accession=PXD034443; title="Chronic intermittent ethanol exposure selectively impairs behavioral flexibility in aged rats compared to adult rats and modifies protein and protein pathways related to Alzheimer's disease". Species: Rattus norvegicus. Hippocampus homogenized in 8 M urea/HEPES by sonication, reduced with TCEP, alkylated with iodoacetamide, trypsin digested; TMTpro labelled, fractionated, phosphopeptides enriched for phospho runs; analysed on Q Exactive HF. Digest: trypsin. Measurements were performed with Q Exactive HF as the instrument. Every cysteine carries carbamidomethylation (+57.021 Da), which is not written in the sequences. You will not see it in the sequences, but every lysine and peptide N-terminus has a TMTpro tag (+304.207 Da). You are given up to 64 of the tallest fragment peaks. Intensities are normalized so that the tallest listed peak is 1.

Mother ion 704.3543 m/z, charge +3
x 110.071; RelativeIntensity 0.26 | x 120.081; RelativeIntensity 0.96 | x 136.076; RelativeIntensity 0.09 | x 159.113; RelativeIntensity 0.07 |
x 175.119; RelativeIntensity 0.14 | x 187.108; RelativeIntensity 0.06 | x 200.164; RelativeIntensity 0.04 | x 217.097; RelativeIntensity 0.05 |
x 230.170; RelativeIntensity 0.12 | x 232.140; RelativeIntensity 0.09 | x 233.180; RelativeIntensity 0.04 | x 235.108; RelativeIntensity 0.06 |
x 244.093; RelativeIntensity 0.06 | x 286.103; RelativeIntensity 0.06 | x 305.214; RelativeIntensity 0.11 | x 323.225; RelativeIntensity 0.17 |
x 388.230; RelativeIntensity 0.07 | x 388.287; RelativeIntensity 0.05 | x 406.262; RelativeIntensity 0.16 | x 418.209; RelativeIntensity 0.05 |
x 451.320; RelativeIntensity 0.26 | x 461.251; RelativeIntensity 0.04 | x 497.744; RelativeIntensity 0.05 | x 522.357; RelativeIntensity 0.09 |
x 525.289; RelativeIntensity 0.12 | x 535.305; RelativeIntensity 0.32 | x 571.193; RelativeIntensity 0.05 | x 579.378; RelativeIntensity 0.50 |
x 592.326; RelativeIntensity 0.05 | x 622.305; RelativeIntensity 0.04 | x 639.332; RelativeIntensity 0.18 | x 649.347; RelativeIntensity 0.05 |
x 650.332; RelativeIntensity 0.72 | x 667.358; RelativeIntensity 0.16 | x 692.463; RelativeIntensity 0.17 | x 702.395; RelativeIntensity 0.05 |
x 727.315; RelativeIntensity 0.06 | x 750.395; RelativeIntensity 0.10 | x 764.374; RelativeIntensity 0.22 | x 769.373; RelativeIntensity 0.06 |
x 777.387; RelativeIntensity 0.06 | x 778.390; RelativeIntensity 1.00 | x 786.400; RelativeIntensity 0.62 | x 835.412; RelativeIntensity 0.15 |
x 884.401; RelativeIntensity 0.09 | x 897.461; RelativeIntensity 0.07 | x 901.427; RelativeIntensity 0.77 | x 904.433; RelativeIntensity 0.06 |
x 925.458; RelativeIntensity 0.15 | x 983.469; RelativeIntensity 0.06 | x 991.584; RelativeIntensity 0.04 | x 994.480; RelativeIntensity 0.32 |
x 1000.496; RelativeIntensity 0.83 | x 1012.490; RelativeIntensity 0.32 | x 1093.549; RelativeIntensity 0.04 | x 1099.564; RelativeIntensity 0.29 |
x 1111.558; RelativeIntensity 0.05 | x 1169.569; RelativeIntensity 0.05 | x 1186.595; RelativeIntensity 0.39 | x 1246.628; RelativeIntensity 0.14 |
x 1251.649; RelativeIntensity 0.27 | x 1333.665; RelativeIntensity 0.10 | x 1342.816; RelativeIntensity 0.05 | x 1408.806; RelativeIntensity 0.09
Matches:
1. TEDQFSVVDFNHNVR (prob. 99%)
Molecular formula: C86[13C]7H140N24[15N]2O30 | Monoisotopic mass: 2110.0404 Da | Share of listed intensity explained: 72% | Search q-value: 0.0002 | Protein match: Inter-alpha-trypsin inhibitor heavy chain 2 (Itih2, A0A8I5ZVC4) | Location: 346-360 | Protein's organism: Rattus norvegicus
Labelled peaks: 175.12 y1, 388.23 y3, 525.29 y4, 639.33 y5, 786.40 y6, 901.43 y7, 1000.50 y8, 1099.56 y9, 1186.60 y10, 1333.67 y11, 406.26 b1, 535.31 b2, 650.33 b3, 778.39 b4, 925.46 b5, 1012.49 b6, 1111.56 b7, 622.31 y5-17, 769.37 y6-17, 884.40 y7-17, 983.47 y8-17, 1169.57 y10-17, 994.48 b6-18, 1093.55 b7-18, 750.40 a4, 897.46 a5, 159.11 internal-SV-28, 187.11 internal-SV, 217.10 internal-FS-18, 235.11 internal-FS, 244.09 internal-DQ, 110.07 imm(H), 120.08 imm(F), 305.21 cleaved tag